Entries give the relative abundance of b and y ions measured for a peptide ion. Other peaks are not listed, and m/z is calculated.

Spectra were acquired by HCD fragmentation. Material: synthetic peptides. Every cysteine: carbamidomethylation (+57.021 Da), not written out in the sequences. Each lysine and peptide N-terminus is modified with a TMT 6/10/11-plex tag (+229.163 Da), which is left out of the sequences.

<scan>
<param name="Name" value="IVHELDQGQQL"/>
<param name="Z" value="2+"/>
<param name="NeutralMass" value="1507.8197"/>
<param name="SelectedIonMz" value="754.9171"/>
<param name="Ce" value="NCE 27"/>
<mz_array>260.160 343.254 388.219 411.258 442.323 445.241 468.771 532.801 561.311 573.299 579.382 625.341 688.326 689.370 708.424 801.410 821.508 936.535 1064.594 1067.512 1121.615 1249.674</mz_array>
<intensity_array>240 60 30 40 120 40 200 270 310 70 140 869 40 999 180 20 190 270 170 20 120 200</intensity_array>
<ann>"y2" "b1" "y3" "b5 2+" "b2" "y4" "b6 2+" "b7 2+" "b8 2+" "y5" "b3" "b9 2+" "y6" "b10 2+" "b4" "y7" "b5" "b6" "b7" "y9" "b8" "b9"</ann>
</scan>

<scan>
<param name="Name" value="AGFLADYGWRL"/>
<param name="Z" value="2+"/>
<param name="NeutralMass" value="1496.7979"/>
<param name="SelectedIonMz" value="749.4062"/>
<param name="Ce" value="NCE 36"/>
<mz_array>132.102 288.203 301.207 358.229 474.282 505.297 531.304 618.381 683.859 689.418 694.367 804.445 809.394 880.431 967.509 993.515 1024.530 1140.584 1197.605</mz_array>
<intensity_array>10 40 200 140 30 240 40 210 60 140 999 969 40 70 100 40 200 30 90</intensity_array>
<ann>"y1" "y2" "b1" "b2" "y3" "b3" "y4" "b4" "b10 2+" "b5" "y5" "b6" "y6" "y7" "b7" "y8" "b8" "y9" "y10"</ann>
</scan>

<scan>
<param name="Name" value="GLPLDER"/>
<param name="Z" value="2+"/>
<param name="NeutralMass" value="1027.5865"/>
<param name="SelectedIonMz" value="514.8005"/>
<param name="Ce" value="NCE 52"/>
<mz_array>175.119 287.192 304.162 400.276 419.188 497.328 610.413 629.325 725.440</mz_array>
<intensity_array>839 789 999 719 20 30 20 30 30</intensity_array>
<ann>"y1" "b1" "y2" "b2" "y3" "b3" "b4" "y5" "b5"</ann>
</scan>